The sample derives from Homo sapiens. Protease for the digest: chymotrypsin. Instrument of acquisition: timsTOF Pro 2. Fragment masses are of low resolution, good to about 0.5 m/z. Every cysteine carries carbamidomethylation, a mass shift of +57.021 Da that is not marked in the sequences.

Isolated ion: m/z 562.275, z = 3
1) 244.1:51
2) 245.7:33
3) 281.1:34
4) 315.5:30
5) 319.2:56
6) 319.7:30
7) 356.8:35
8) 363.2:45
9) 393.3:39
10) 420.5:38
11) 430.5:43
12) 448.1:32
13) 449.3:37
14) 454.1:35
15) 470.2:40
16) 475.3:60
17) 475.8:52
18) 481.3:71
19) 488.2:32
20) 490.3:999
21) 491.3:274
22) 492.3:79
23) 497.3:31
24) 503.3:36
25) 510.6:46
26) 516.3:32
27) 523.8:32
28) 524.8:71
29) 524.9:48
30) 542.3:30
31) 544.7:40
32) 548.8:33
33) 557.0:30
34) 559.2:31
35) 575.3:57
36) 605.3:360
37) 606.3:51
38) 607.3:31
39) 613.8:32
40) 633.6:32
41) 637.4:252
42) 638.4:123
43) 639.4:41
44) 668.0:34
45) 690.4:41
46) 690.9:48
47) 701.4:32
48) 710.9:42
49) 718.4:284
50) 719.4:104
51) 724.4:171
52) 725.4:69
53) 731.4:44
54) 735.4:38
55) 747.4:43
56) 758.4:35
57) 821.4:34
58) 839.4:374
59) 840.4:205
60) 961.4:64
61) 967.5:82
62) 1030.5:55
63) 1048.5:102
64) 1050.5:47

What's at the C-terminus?
Phenylalanine (F)

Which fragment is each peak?
y3 393.3
b8²⁺ 481.3
y4 490.3
y4 isotope 491.3
b9²⁺ 524.8
b5 605.3
y5 637.4
y5 isotope 638.4
b6-NH3 701.4
b6 718.4
b6 isotope 719.4
y6 724.4
y6 isotope 725.4
y7 839.4
y7 isotope 840.4
b8 961.4
y8 967.5
b9-H2O 1030.5
b9 1048.5

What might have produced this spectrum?
KMVDMLQDSFPARF - 0.99